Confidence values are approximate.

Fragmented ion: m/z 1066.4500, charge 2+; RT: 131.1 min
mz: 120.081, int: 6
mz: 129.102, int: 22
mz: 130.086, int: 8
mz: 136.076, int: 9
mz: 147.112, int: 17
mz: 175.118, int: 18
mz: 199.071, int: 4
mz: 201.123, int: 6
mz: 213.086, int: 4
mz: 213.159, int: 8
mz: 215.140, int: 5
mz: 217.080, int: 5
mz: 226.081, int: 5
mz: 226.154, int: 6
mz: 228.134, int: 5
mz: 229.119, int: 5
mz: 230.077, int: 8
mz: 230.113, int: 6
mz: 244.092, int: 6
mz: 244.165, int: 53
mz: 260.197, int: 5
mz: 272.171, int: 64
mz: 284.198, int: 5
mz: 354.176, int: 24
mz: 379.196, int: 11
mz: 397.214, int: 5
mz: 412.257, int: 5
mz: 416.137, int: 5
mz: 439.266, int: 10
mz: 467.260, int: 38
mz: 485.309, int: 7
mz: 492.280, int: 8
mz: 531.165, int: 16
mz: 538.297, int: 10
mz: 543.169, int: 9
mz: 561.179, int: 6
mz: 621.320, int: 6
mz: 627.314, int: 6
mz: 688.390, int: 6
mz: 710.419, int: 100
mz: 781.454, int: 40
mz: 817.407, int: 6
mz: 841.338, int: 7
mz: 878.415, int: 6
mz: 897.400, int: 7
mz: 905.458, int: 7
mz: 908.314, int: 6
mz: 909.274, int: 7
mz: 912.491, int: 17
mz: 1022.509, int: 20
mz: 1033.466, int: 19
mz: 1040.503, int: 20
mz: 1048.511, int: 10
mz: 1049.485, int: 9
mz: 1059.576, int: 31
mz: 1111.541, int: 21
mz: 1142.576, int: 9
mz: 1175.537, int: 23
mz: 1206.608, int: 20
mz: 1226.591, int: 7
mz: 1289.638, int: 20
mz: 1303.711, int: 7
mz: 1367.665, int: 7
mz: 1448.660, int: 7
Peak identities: 147.112 -> y1, 244.165 -> y2, 485.309 -> y5, 710.419 -> y8, 781.454 -> y9, 912.491 -> y10, 1059.576 -> y11, 1206.608 -> y12, 230.077 -> b2, 561.179 -> b5, 129.102 -> y1-H2O, 130.086 -> y1-NH3, 226.154 -> y2-H2O, 543.169 -> b5-H2O, 909.274 -> b8-NH3, 354.176 -> PGAGA internal, 467.260 -> PGAGAI internal, 120.081 -> imm. F, 136.076 -> imm. Y
Top hit: DNDSESDYM[+15.9949]FMAPGAGAIPK
Estimated probability: 99%
Other contenders: none close
Elemental formula: C90H134N22O34S2; Mass error: -0.9 ppm; Cleavages seen: 10 of 19; Protein: Insulin receptor substrate 4 (IRS4, O14654); Protein positions: 772-791; Neutral mass: 2130.885 Da

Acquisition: The sample was obtained from Homo sapiens. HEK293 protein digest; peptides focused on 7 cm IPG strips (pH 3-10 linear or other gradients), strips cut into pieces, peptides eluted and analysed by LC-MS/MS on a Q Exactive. Proteolysis: trypsin. Fragmentation used: HCD.